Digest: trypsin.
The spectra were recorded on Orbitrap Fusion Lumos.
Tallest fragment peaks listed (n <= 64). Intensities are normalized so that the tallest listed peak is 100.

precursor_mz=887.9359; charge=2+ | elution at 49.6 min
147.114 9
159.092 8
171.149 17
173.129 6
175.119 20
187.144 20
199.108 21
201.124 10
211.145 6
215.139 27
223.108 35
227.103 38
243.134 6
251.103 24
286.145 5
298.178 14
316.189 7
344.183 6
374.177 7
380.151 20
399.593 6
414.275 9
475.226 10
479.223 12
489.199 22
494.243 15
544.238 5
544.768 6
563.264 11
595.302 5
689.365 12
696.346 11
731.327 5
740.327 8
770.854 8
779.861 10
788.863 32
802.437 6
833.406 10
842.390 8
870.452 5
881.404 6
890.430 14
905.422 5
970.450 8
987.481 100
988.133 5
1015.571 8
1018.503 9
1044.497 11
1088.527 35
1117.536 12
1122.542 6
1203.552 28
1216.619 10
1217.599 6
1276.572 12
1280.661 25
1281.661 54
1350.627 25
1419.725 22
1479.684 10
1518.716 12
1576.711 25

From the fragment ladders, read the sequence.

The neutral mass calculated from the precursor m/z 887.9359 and charge 2+ is 1773.857 Da.

From a start of water plus a proton (19.018), the y ions read from the C-terminal end:
y1 175.119: +156.101 = R
y 595.302: +420.183 = a stretch of undetermined residues
y 696.346: +101.044 = T
y 833.406: +137.060 = H
y 890.430: +57.024 = G
y 987.481: +97.051 = P
y 1088.527: +101.046 = T
y 1203.552: +115.025 = D
y 1350.627: +147.075 = F
y 1576.711: +226.084 = a gap that fits E + P (order open)
Remainder from the last y ion to MH+: 198.15 = a gap consistent with V + V

Together the steps give [198.15][226.084]FDTPGHT[420.183]R, with each open stretch written as its mass.

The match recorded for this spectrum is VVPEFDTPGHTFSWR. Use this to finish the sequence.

VV accounts for the 198.15 gap (calc. 198.137).
PE accounts for the 226.084 gap (calc. 226.095).
FSW accounts for the 420.183 gap (calc. 420.180).
Total: 1773.847 Da calculated, 1773.857 Da from the precursor.

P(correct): 0.99
Fragment assignments: 159.092 -> immonium W, 171.149 -> a2, 175.119 -> y1, 199.108 -> internal TP, 227.103 -> internal PE, 489.199 -> internal PEFD, 494.243 -> y8(2+), 544.768 -> y9(2+), 595.302 -> y4, 696.346 -> y5, 731.327 -> y12-H2O(2+), 779.861 -> y13-H2O(2+), 788.863 -> y13(2+), 833.406 -> y6, 890.430 -> y7, 970.450 -> y8-NH3, 987.481 -> y8, 1088.527 -> y9, 1203.552 -> y10, 1350.627 -> y11, 1576.711 -> y13